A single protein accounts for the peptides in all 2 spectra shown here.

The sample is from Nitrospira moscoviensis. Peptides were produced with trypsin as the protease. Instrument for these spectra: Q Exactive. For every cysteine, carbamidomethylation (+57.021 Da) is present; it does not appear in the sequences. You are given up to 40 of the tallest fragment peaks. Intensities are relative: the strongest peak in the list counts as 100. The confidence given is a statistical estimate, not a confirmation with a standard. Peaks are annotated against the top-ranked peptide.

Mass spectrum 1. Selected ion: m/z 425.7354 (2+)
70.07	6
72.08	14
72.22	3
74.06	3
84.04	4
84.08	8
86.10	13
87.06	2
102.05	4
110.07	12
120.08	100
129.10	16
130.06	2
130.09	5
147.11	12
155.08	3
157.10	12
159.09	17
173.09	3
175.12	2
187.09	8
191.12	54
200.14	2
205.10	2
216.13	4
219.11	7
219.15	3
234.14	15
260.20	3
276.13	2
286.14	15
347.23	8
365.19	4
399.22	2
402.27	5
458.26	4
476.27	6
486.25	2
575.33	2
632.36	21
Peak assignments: 72.08 is immonium V, 84.04 is immonium E-H2O, 84.08 is immonium K-NH3, 86.10 is immonium L/I, 102.05 is immonium E, 120.08 is immonium F, 129.10 is y1-H2O, 130.09 is y1-NH3, 147.11 is y1, 157.10 is int. GV, 191.12 is a2, 205.10 is int. FG, 216.13 is y2-H2O, 219.11 is b2, 234.14 is y2, 276.13 is b3, 286.14 is int. GVE, 347.23 is y3, 399.22 is int. GVEL, 458.26 is y4-H2O, 476.27 is y4, 575.33 is y5, 632.36 is y6
First choice: AFGVELSK
Estimated probability: 0.99

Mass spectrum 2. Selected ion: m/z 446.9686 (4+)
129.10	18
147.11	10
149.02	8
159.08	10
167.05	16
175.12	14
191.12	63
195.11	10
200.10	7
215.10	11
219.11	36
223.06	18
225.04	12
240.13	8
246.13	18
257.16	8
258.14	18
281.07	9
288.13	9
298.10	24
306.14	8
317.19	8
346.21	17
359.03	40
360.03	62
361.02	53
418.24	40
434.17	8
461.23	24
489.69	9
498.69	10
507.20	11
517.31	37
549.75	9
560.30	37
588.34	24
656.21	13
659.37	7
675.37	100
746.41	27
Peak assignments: 129.10 is y1-H2O, 147.11 is y1, 257.16 is y2-H2O, 258.14 is y2-NH3, 298.10 is b2, 346.21 is y3, 434.17 is b8-H2O++, 461.23 is y4, 498.69 is b9-NH3++, 507.20 is b9++, 560.30 is y5, 656.21 is b6, 659.37 is y6
First choice: CHDGADKTQIVVDAQK
Estimated probability: 0.99

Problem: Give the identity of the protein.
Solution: Uncharacterized protein (NITMOv2_3625, A0A0K2GHC7).

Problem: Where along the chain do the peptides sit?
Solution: AFGVELSK (175-182), CHDGADKTQIVVDAQK (210-225).

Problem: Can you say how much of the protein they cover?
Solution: Coverage 7% (24/337 residues).